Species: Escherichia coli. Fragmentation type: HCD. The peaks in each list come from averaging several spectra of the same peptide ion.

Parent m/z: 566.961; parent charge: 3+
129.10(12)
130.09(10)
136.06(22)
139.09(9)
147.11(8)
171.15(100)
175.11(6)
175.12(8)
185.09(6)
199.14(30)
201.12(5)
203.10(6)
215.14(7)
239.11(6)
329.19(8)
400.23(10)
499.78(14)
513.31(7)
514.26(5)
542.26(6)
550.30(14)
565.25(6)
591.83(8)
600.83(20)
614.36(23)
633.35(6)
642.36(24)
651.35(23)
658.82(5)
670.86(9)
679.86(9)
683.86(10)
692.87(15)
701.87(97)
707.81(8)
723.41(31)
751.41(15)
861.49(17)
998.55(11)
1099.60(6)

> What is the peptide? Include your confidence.
H(+79.97)VVTTTTHKTLAGPR, 98%

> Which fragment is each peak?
{"y1": 175.12, "y3": 329.19, "y4": 400.23, "y5": 513.31, "y6": 614.36, "y12 2+": 642.36, "y12-H2O 2+": 633.35}

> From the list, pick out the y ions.
y1, y3, y4, y5, y6 and y12.

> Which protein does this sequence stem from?
Serine hydroxymethyltransferase (glyA, P0A825), residues 221 to 235.

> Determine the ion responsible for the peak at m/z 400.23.
m/z: 400.23 | Ion: y4 | Description: the last 4 residues (AGPR), charge 1+